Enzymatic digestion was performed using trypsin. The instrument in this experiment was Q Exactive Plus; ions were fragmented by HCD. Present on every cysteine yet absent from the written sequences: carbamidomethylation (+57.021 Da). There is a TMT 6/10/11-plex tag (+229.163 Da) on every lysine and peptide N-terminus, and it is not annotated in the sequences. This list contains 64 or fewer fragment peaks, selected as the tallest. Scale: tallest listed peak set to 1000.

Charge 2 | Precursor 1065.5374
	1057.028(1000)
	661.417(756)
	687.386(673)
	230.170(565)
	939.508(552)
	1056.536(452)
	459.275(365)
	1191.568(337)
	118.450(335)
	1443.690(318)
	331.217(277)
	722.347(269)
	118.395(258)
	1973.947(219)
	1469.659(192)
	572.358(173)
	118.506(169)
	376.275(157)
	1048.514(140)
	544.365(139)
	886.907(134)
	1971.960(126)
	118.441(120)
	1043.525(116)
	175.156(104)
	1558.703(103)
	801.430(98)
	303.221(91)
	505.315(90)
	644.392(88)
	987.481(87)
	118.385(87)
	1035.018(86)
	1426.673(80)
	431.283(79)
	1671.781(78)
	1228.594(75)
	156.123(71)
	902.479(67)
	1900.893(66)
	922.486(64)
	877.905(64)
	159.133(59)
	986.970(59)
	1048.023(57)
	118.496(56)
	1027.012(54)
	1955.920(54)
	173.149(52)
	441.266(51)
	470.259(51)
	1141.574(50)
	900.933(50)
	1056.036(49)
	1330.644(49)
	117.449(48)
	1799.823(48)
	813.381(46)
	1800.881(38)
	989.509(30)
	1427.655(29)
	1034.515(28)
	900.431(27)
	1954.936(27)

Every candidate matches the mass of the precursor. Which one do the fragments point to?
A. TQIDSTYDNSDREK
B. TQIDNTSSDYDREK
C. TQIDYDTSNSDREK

B
The matched b and y ions number 15 for A, 22 for B and 15 for C.

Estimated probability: 99%
Annotated peaks: 230.170 whole tag | 303.221 a1 | 331.217 b1 | 376.275 y1 | 431.283 a2 | 441.266 b2-H2O | 459.275 b2 | 505.315 y2 | 544.365 a3 | 572.358 b3 | 644.392 y3-NH3 | 661.417 y3 | 687.386 b4 | 722.347 y10^2 | 801.430 b5 | 813.381 b12^2 | 877.905 b13^2 | 900.431 y13^2 | 900.933 y13^2 13C | 902.479 b6 | 922.486 y5-NH3 | 939.508 y5 | 989.509 b7 | 1056.536 p-H2O^2 | 1057.028 p-NH3^2 | 1141.574 y7 | 1191.568 b9 | 1228.594 y8 | 1426.673 y10-NH3 | 1443.690 y10 | 1469.659 b11 | 1558.703 y11 | 1671.781 y12